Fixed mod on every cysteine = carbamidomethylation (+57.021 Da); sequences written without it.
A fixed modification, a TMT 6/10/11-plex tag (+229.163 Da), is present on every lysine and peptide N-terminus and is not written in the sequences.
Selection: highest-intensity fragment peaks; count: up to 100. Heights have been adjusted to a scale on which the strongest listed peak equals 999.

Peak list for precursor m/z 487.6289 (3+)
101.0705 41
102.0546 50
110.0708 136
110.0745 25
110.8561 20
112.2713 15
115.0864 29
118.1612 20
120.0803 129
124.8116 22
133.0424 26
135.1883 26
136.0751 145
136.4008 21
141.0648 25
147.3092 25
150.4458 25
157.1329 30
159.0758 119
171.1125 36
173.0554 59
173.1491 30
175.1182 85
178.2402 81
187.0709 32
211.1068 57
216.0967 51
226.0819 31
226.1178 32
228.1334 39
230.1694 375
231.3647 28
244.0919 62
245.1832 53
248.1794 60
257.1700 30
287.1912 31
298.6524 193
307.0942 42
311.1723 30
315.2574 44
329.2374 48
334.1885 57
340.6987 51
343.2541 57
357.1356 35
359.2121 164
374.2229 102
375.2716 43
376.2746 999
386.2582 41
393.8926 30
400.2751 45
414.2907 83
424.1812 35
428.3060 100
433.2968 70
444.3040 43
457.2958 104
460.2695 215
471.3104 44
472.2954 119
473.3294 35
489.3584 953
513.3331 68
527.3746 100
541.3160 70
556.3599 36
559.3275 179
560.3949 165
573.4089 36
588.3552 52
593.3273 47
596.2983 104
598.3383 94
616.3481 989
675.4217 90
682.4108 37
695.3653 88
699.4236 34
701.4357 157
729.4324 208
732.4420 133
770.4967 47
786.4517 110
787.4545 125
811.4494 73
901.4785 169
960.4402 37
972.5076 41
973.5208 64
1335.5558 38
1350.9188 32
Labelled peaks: 376.2746 is y1 +K; 489.3584 is y2 +L; 245.1832 is y2²⁺; 560.3949 is y3 +A; 675.4217 is y4 +N[+0.9840]; 732.4420 is y5 +G; 359.2121 is b1 +E; 472.2954 is b2 +L; 559.3275 is b3 +S; 616.3481 is b4 +G; 729.4324 is b5 +L; 786.4517 is b6 +G; 901.4785 is b7 +N[+0.9840]; 541.3160 is b3-H2O; 598.3383 is b4-H2O; 444.3040 is a2; 588.3552 is a4; 701.4357 is a5; 159.0758 is internal N[+0.9840]A-CO; 171.1125 is internal GL; 173.0554 is internal GN[+0.9840]; 187.0709 is internal N[+0.9840]A; 228.1334 is internal GLG; 244.0919 is internal GN[+0.9840]A; 102.0546 is immonium E; 230.1694 is cleaved tag
Peptide: ELSGLGN[+0.9840]ALK
Assignment confidence: 0.99
Modified residues: deamidation on N7
Formula: C59[13C]8H115N13[15N]2O20
Explained intensity: 59%
Source protein: Very long-chain specific acyl-CoA dehydrogenase, mitochondrial (ACADVL, A0ABI7XNW4)
Protein positions: 511-520
Species: Felis catus
Observed mass: 1459.865 Da

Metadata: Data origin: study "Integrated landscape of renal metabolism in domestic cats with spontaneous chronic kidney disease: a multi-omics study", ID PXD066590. The biological source of the sample is Felis catus. Sample details: material: kidney cortex. Digestion was done with trypsin. Acquisition was done on Orbitrap Fusion Lumos.